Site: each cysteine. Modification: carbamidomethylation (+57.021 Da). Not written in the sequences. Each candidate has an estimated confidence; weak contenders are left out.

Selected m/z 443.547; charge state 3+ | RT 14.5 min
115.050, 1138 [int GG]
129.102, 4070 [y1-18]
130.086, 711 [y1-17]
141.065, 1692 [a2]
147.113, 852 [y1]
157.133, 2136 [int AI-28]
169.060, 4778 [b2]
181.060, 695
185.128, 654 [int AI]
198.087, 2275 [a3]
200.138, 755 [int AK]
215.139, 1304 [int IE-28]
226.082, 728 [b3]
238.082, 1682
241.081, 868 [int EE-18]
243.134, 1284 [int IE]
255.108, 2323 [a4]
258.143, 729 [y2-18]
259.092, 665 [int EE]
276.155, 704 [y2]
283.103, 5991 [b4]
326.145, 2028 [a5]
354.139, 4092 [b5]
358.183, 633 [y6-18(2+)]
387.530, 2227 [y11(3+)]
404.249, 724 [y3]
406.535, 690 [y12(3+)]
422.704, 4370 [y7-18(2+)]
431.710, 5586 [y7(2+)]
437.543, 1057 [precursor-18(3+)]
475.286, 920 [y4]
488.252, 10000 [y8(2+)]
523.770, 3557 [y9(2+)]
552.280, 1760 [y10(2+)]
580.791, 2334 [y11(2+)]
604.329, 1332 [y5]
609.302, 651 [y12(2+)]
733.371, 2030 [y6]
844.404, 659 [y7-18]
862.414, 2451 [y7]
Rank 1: (pyro)-EGGGAIEEEAKEK
Confidence: very likely
PTMs: cyclisation to pyroglutamate on the N-terminus
Elemental formula: C55H89N15O23
Monoisotopic mass: 1327.6256 Da
Protein: SWI/SNF complex subunit SMARCC2 (SMARCC2, Q8TAQ2)
Location: 777-789
Precursor neutral mass: 1327.619 Da
Order not fixed by the main ion series: none

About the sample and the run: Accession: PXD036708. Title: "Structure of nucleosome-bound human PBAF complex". In terms of species, the sample is from Homo sapiens. Conditions of this sample: strain: Expi293F; material: purified recombinant PBAF complex bound to acetylated nucleosome; treatment: DSS cross-linking with ADP-BeF3. Digestion of the proteins employed trypsin. The fragmentation method was HCD, and the measurements were made on Q Exactive.